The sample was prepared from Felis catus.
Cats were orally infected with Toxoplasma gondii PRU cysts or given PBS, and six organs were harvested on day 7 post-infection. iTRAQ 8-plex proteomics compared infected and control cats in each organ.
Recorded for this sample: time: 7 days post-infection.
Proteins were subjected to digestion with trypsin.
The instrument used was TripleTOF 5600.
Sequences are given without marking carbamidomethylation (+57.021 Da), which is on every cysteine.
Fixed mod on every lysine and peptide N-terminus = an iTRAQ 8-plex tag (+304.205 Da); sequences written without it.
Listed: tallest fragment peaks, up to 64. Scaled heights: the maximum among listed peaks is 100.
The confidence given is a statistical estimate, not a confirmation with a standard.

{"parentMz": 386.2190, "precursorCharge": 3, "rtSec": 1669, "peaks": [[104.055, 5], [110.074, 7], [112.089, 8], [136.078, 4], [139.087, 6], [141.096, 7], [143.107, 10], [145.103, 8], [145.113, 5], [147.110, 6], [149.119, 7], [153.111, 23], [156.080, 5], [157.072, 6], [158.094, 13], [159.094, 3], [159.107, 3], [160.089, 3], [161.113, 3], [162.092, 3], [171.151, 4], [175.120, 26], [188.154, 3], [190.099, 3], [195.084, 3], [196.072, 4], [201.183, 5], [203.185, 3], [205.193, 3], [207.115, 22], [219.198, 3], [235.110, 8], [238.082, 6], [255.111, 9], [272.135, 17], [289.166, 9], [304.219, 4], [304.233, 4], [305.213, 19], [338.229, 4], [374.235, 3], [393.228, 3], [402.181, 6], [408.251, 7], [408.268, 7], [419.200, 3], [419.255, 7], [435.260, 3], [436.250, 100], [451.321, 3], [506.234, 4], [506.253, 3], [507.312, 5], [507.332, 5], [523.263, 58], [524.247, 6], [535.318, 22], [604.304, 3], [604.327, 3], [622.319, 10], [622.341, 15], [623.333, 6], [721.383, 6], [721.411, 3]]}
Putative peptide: MVVSFNR [0.99]
Theoretical neutral mass: 1155.6377 Da
Explained intensity: 58%
Bond coverage: 6 of 6
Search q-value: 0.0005
Neutral mass: 1155.635 Da
Residues whose order the peaks leave open: none
Peak annotations:
- 104.06: M immonium
- 158.09: y_1-NH3
- 175.12: y_1
- 207.12: SF-CO internal
- 235.11: SF internal
- 272.14: y_2-NH3
- 289.17: y_2
- 305.21: whole tag
- 408.25: a_1
- 419.20: y_3-NH3
- 436.25: b_1
- 506.23: y_4-NH3
- 507.33: a_2
- 523.26: y_4
- 535.32: b_2
- 604.33: y_5-H2O
- 622.34: y_5
- 721.41: b_4